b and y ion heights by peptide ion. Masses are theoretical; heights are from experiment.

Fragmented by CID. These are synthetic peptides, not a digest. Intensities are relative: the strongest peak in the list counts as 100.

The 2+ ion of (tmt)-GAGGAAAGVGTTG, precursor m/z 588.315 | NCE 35
335.156 19 y4
434.225 5 y5
491.246 57 y6
543.309 14 b5
562.283 19 y7
614.346 24 b6
633.320 10 y8
685.383 38 b7
742.405 19 b8
841.473 100 b9
898.494 14 b10
999.542 14 b11

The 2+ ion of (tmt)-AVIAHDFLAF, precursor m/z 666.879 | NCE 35
361.232 2 b5^2
400.276 1 b2
418.745 29 b6^2
492.279 67 b7^2
513.360 2 b3
548.821 89 b8^2
584.397 100 b4
721.456 4 b5
836.483 4 b6
983.551 2 b7

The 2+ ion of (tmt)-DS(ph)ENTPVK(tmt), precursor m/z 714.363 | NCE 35
345.197 38 b1
376.276 78 y1
394.247 1 y5^2
475.344 5 y2
512.195 13 b2
542.268 5 y7^2
572.397 100 y3
641.238 14 b3
673.445 33 y4
755.281 15 b4
787.488 25 y5
856.329 8 b5
916.530 35 y6
953.381 2 b6
1052.450 21 b7
1083.528 18 y7

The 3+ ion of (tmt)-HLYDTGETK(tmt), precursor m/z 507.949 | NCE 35
239.165 5 y2^2
303.687 3 y3^2
322.192 8 b3^2
367.229 6 b1
376.276 51 y1
379.705 26 b4^2
382.721 10 y5^2
430.229 51 b5^2
440.235 4 y6^2
458.740 32 b6^2
477.323 84 y2
480.313 21 b2
521.766 2 y7^2
523.261 100 b7^2
573.785 54 b8^2
578.308 2 y8^2
606.366 20 y3
643.377 16 b3
663.387 26 y4
758.403 19 b4
764.435 5 y5
859.451 7 b5
879.462 4 y6
916.473 6 b6
1045.515 2 b7

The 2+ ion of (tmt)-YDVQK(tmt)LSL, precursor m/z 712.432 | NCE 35
393.234 13 b1
508.260 82 b2
546.826 69 b5^2
603.368 100 b6^2
607.329 12 b3
646.884 80 b7^2
689.476 23 y4
735.387 11 b4
817.534 16 y5
916.603 67 y6
1031.630 21 y7

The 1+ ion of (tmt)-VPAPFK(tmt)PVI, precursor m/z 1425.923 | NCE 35
497.328 3 b3
685.481 5 y4
741.450 4 b5
929.602 34 y6
1000.639 1 y7
1097.692 100 y8
1098.708 67 b6
1195.760 2 b7
1294.829 14 b8

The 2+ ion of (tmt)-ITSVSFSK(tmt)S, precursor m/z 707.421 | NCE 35
343.254 43 b1
444.302 17 b2
463.308 12 y2
485.774 2 y7^2
531.334 29 b3
536.298 3 y8^2
550.340 26 y3
630.402 43 b4
654.900 95 b8^2
697.408 14 y4
717.434 14 b5
784.440 66 y5
864.503 7 b6
883.509 19 y6
951.535 9 b7
970.541 34 y7
1071.588 100 y8

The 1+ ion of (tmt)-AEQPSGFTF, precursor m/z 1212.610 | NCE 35
430.250 34 b2
558.308 100 b3
655.361 29 b4
742.393 19 b5
783.367 4 y7
799.415 33 b6
912.410 2 y8
946.483 91 b7
1047.531 60 b8

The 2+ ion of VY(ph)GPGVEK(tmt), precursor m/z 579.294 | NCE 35
343.105 53 b2
376.276 34 y1
379.734 10 y5^2
400.127 42 b3
408.245 38 y6^2
497.180 1 b4
505.318 100 y2
529.760 26 y7^2
554.201 14 b5
604.387 10 y3
653.269 59 b6
661.408 8 y4
758.461 52 y5
782.312 17 b7
815.482 92 y6

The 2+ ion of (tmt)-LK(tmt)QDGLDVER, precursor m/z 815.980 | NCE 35
343.254 2 b1
403.230 32 y3
500.813 2 b5^2
518.257 2 y4
557.355 2 b6^2
614.869 20 b7^2
644.857 6 y9^2
664.403 7 b8^2
688.362 97 y6
700.512 7 b2
728.924 19 b9^2
803.389 3 y7
828.571 4 b3
931.448 2 y8
943.598 100 b4
1000.619 1 b5
1113.703 3 b6
1228.730 41 b7
1288.706 4 y9
1327.799 2 b8
1456.841 15 b9

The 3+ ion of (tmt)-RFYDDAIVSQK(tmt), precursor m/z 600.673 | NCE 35
252.671 1 y2^2
296.187 3 y3^2
345.721 2 y4^2
376.276 21 y1
406.219 34 b4^2
463.732 100 b5^2
499.251 37 b6^2
504.334 17 y2
533.340 1 b2
555.793 91 b7^2
605.327 30 b8^2
634.340 1 y9^2
648.843 20 b9^2
690.435 31 y4
712.872 11 b10^2
803.519 3 y5
811.430 1 b4
874.556 22 y6
926.457 2 b5
989.583 7 y7
997.494 9 b6
1110.578 12 b7
1209.646 3 b8